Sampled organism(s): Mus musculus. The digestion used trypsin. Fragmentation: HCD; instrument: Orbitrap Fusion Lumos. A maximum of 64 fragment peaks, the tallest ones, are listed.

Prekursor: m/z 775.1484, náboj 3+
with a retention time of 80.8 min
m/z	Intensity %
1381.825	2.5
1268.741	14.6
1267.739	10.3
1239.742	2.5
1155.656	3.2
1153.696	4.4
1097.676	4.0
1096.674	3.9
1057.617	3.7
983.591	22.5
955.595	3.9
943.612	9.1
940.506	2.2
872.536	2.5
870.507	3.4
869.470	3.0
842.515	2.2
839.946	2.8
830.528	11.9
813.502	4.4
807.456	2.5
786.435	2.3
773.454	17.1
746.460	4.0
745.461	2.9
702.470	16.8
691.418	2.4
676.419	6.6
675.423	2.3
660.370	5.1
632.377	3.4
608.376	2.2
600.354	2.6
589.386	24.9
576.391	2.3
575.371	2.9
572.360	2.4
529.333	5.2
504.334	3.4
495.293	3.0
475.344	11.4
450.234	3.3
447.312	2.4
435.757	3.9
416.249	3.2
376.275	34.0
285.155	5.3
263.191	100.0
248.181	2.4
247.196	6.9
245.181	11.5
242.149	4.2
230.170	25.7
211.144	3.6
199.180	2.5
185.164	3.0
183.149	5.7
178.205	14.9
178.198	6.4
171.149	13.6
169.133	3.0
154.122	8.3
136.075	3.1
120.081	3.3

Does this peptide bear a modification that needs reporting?
Yes. To be listed: a TMT 6/10/11-plex tag on K20.

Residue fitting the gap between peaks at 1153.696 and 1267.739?
The residue matching the gap of 114.043 is asparagine (N), residue mass 114.043.

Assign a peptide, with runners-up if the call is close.
LPPGPTPLPIIGNILQINVK[+229.1629] [99%]

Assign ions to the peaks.
a2 183.149
b2 211.144
tag ion 230.170
internal IGN 285.155
y1 376.275
internal PPGPT 450.234
y2 475.344
internal PIIGN 495.293
y3-NH3 572.360
y3 589.386
internal PIIGNI 608.376
a7 632.377
b7 660.370
y4 702.470
a8 745.461
b8 773.454
y5-NH3 813.502
y5 830.528
a9 842.515
b9 870.507
y6 943.612
a10 955.595
b10 983.591
b11 1096.674
b11 M+1 1097.676
b12 1153.696
a13 1239.742
b13 1267.739
b13 M+1 1268.741